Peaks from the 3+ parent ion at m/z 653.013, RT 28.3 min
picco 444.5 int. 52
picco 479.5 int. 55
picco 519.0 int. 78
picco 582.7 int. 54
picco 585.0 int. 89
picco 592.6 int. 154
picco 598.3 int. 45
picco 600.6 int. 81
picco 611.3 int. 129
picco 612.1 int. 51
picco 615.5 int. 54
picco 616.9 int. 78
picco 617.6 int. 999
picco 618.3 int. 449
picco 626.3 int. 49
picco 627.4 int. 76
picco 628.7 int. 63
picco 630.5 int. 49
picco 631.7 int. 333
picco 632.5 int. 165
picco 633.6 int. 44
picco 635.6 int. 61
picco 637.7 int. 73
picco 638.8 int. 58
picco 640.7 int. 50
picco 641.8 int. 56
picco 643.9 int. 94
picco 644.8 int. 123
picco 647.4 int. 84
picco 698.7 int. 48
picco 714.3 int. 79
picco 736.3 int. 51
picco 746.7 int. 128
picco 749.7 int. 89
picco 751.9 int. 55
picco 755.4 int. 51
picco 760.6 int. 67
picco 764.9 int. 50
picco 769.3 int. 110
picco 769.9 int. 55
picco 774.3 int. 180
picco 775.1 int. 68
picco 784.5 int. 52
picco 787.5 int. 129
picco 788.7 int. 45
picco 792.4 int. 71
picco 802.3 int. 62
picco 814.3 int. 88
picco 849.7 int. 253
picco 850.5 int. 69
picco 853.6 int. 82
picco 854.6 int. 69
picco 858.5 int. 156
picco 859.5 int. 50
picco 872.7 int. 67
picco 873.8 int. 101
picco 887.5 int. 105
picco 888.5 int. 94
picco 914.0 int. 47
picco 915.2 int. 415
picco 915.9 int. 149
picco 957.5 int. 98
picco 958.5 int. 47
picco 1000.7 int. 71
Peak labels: 592.6 (y_11(2+)); 647.4 (parent-18(3+)); 749.7 (y_15(2+)); 774.3 (b_8); 775.1 (b_8 13C); 787.5 (y_7); 814.3 (y_16(2+)); 849.7 (y_17(2+)); 858.5 (y_8); 859.5 (y_8 13C); 887.5 (b_9); 915.2 (y_18(2+)); 957.5 (y_9); 958.5 (y_9 13C); 1000.7 (b_10)
Plausible peptides:
  KMAEAGADILVAHMGLTTK, probability 99%
Modifications: none
Molecular formula: C84H145N23O26S2
Calculated mass: 1956.0173 Da
Bonds covered: 9 of 18
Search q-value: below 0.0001
Protein: Phosphoenolpyruvate hydrolase family protein (B2M23_05605, A0AAC9QSX3)
Residues: 171-189
Organism: Eubacterium limosum
Neutral mass: 1956.017 Da
Residues whose order the peaks leave open: A5-D8, H13-K19

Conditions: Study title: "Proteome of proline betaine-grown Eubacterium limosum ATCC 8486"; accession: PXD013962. Origin (species): Eubacterium limosum. Sample conditions: strain: ATCC 8486; material: cells; medium: defined medium with 50 mM proline betaine; treatment: growth substrate proline betaine. Digestion was done with trypsin. The mass spectrometer used for acquisition was Orbitrap Fusion. Expect fragment mass errors of up to 0.5 m/z.